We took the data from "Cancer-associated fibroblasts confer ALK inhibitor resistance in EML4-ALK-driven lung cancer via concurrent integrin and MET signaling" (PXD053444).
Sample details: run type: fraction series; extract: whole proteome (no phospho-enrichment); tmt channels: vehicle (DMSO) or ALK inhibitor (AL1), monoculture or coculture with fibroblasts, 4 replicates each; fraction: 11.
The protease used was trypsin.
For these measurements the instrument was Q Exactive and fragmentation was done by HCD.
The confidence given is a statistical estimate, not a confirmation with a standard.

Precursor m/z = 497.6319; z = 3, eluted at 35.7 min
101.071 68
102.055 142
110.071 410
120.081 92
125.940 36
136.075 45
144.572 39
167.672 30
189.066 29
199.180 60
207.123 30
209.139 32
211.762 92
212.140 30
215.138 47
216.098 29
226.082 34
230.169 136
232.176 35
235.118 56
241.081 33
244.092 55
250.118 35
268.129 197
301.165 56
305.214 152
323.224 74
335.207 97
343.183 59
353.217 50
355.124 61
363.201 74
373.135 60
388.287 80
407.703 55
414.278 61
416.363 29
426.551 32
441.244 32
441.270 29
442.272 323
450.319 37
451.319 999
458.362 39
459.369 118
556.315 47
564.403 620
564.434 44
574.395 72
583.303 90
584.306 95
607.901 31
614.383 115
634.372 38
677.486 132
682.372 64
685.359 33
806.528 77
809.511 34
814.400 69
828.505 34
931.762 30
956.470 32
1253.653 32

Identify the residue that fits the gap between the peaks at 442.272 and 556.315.
Delta = 114.043; match: asparagine (N) (residue mass 114.043).

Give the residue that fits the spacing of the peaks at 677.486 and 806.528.
Between the peaks lies a gap of 129.042, matching glutamate (E), for which the residue mass is 129.043.

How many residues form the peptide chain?
It contains 7 residues.

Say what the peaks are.
mz,ion
451.319,y1 +K(+304.21)
564.403,y2 +L
677.486,y3 +L
806.528,y4 +E
442.272,b1 +(+304.21)-H
556.315,b2 +N
685.359,b3 +E
343.183,b3²⁺
814.400,b4 +E
407.703,b4²⁺
414.278,a1
216.098,internal NE-CO
226.082,internal NE-H2O
244.092,internal NE
355.124,internal NEE-H2O
373.135,internal NEE
102.055,imm E
110.071,imm H
305.214,whole tag

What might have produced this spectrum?
(+304.21)-HNEELLK(+304.21) (99%)

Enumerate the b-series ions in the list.
b1, b2, b3 and b4.

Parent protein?
Structural maintenance of chromosomes protein 6 (SMC6, Q96SB8), residues 698 to 704.